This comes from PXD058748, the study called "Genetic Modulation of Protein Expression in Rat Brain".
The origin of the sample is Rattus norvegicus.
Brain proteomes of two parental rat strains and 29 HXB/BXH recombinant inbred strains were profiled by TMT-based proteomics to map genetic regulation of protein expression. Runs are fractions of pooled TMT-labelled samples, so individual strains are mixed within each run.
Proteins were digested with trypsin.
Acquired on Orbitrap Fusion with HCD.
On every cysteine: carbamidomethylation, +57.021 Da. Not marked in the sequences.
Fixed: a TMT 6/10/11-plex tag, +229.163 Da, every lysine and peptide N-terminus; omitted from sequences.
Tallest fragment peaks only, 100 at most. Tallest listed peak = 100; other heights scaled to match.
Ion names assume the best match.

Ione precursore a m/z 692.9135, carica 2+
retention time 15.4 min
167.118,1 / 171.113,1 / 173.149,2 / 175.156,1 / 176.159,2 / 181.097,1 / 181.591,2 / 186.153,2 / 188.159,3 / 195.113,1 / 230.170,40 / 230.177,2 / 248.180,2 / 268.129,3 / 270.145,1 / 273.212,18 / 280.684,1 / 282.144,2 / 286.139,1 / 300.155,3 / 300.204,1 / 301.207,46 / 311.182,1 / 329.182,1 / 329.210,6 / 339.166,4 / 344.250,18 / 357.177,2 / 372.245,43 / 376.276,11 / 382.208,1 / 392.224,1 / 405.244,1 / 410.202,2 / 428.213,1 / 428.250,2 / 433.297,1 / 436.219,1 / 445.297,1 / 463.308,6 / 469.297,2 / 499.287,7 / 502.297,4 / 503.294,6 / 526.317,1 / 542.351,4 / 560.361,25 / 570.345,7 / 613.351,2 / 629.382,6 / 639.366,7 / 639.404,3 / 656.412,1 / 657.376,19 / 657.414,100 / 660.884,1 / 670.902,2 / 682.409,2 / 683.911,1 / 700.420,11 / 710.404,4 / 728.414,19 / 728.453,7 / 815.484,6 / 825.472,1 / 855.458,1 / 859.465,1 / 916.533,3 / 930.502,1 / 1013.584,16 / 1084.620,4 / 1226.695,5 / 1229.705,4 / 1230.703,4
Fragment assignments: 167.118 (internal PP-CO); 195.113 (internal PP); 230.170 (tag ion); 268.129 (internal PTS-H2O); 270.145 (internal APT); 273.212 (a1); 282.144 (internal PPS); 286.139 (internal PTS); 301.207 (b1); 344.250 (a2); 357.177 (internal APTS); 372.245 (b2); 376.276 (y1); 445.297 (y2-H2O); 463.308 (y2); 469.297 (b3); 542.351 (y3-H2O); 560.361 (y3); 570.345 (b4); 629.382 (a5); 639.366 (b5-H2O); 639.404 (y4-H2O); 657.376 (b5); 657.414 (y4); 683.911 (parent-H2O 2+); 700.420 (a6); 710.404 (b6-H2O); 728.414 (b6); 728.453 (y5); 815.484 (y6); 825.472 (b7); 916.533 (y7); 1013.584 (y8); 1084.620 (y9)
Peptide call: AAPTSAPPSK
Probability correct: 99%
Close rivals: none
Precursor error: -0.2 ppm
Explained intensity: 83%
Neutral mass: 1383.812 Da
Residues the ladder does not order: none